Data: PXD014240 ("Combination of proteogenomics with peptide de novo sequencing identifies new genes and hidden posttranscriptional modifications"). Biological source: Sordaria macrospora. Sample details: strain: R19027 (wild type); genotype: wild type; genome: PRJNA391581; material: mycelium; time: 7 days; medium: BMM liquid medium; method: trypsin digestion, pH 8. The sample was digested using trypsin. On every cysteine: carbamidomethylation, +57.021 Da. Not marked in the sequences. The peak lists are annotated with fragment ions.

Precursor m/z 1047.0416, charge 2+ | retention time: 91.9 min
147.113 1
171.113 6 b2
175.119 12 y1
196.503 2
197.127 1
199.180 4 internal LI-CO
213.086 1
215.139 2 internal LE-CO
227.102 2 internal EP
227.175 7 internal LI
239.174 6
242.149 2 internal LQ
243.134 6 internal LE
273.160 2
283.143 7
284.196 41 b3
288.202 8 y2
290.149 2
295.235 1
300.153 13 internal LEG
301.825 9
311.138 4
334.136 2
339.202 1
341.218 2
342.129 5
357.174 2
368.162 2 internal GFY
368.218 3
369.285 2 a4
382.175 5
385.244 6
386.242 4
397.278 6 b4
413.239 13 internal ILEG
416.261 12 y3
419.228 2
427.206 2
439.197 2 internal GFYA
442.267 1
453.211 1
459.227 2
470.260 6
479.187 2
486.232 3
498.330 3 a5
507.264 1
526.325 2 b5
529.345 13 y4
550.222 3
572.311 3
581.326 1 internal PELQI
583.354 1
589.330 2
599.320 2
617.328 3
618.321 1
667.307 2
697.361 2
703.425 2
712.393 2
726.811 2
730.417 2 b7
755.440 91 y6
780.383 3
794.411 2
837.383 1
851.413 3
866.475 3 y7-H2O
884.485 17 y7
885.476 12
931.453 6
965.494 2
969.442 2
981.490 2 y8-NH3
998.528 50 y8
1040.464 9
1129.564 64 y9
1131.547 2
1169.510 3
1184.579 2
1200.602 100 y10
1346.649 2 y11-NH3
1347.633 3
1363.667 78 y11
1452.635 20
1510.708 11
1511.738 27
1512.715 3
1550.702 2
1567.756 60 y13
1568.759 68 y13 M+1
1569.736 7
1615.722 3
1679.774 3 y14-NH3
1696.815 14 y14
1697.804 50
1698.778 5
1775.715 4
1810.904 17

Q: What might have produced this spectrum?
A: GLILEGFYAMNEPELQIR (firm)
Likely also present: YFAALTVGDEWICYPWEAGNIEEHDR (3+, m/z 1047.81): b2 311.138, b3 382.175, y3 427.206, b4 453.211, y8 969.442, y10 1169.510, y13 1615.722